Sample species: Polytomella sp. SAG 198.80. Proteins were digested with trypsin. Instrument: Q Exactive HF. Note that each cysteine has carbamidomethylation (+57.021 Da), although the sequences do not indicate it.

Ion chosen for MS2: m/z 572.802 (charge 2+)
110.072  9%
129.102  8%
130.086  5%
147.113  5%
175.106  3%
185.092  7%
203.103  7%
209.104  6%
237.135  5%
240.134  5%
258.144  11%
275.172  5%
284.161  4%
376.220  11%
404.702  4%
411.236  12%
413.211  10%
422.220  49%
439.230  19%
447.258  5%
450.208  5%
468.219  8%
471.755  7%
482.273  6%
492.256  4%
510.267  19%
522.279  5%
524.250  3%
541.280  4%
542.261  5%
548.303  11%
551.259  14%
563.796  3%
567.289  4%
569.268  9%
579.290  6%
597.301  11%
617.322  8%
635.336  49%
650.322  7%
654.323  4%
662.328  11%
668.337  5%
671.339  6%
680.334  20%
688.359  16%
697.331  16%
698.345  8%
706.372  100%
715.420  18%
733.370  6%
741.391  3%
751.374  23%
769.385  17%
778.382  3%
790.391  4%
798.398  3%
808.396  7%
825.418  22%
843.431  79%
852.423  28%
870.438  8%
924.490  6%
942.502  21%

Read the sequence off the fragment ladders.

The precursor ion (m/z 572.802, charge 2+) has a neutral mass of 1143.589 Da.

For the y series, read from the C-terminus and start from water plus a proton (19.018):
y1 147.113: +128.095 = K
y2 275.172: +128.059 = Q
y3 376.220: +101.048 = T
y4 447.258: +71.038 = A
y5 548.303: +101.045 = T
y6 635.336: +87.033 = S
y7 706.372: +71.036 = A
y8 843.431: +137.059 = H
y9 942.502: +99.071 = V
The gap from the last y ion to the whole peptide (MH+) is 202.09, which corresponds to perhaps A + M, or T + T (order unknown)

b-ion ladder, read starting at the N-terminus, from a single proton (1.007):
b2 203.103: +202.096 = perhaps A + M, or T + T (order unknown)
b4 439.230: +236.127 = perhaps H + V (order unknown)
b5 510.267: +71.037 = A
b6 597.301: +87.034 = S
b7 698.345: +101.044 = T
b8 769.385: +71.040 = A
b9 870.438: +101.053 = T
Last b ion to MH+ minus water: 256.15 = perhaps K + Q (order unknown)

Combined: <202.096>VHASTATQK. These steps give only the mass of each gap.

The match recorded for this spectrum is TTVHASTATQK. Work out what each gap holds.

202.096 = TT (calculated 202.095)
Whole peptide: calculated 1143.588 Da, measured 1143.589.

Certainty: 0.99
Assigned peaks:
147.113,y1
275.172,y2
376.220,y3
447.258,y4
548.303,y5
635.336,y6
706.372,y7
843.431,y8
422.220,y8^2+
942.502,y9
471.755,y9^2+
522.279,y10^2+
203.103,b2
439.230,b4
510.267,b5
597.301,b6
698.345,b7
769.385,b8
870.438,b9
129.102,y1-H2O
130.086,y1-NH3
258.144,y2-NH3
617.322,y6-H2O
688.359,y7-H2O
825.418,y8-H2O
413.211,y8-H2O^2+
924.490,y9-H2O
185.092,b2-H2O
284.161,b3-H2O
492.256,b5-H2O
579.290,b6-H2O
680.334,b7-H2O
751.374,b8-H2O
852.423,b9-H2O
175.106,a2
411.236,a4
482.273,a5
741.391,a8
563.796,precursor-H2O^2+
209.104,HA internal
237.135,VH internal
110.072,imm. H